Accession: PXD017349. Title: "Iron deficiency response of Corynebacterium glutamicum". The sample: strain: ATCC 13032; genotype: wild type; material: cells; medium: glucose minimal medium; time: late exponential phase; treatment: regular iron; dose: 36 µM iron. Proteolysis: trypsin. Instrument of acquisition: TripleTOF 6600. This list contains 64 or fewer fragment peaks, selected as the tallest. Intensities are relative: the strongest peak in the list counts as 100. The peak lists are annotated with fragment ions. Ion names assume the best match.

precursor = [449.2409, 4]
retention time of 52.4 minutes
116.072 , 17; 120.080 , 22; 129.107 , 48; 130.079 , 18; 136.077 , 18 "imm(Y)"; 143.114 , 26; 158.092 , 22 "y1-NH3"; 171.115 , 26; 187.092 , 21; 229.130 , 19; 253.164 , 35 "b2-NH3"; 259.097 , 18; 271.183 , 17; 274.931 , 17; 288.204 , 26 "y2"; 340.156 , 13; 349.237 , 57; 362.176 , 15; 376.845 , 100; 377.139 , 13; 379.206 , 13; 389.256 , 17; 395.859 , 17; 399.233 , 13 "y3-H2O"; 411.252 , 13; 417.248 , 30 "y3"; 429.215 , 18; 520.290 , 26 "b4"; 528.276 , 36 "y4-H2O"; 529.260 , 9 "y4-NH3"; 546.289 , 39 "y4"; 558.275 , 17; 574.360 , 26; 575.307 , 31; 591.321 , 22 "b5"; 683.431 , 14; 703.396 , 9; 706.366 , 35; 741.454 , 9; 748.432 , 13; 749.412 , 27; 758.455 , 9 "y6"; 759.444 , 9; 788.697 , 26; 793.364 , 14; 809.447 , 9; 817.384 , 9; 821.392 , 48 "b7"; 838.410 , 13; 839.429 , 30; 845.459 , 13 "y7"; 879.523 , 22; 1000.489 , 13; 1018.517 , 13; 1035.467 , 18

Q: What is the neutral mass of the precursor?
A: 1792.934 Da; that is (m/z − 1.00728) times 4.

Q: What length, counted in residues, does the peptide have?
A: Peptide length = 15 residues.

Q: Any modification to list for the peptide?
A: None to report.

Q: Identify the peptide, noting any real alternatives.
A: LRSYADDKSVLEELR
Confidence in the match: high
Close rivals: n/a

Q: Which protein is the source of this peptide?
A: Alpha-1,4 glucan phosphorylase (Cgl1308, Q8NQW4), residues 489 to 503.

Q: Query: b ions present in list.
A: b4, b5 and b7.

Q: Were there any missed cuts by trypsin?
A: 2 missed: after R2 and K8.